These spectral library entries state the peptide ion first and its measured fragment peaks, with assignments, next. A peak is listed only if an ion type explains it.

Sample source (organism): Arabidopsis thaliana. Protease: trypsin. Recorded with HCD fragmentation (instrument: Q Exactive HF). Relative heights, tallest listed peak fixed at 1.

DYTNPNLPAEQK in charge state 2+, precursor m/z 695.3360
	129.102:0.32 y1-H2O
	130.086:0.07 y1-NH3
	136.076:0.32 imm. Y
	141.102:0.04 int PA-CO
	147.113:0.07 y1
	169.098:0.18 int PA
	212.103:0.28 int NP
	216.097:0.07 int TN
	251.102:0.96 a2
	257.160:0.06 y2-H2O
	258.145:0.06 y2-NH3
	275.172:0.07 y2
	279.099:0.27 b2
	298.141:0.17 int PAE
	325.187:0.14 int PNL
	362.135:0.27 b3-H2O
	380.147:0.16 b3
	426.201:0.08 int PAEQ
	448.748:0.19 y8^2
	493.282:0.05 int PNLPA
	554.301:0.06 y5-H2O
	555.281:0.06 y5-NH3
	572.304:1.00 y5
	685.392:0.16 y6
	799.433:0.08 y7
	896.481:0.59 y8
Probability: 99%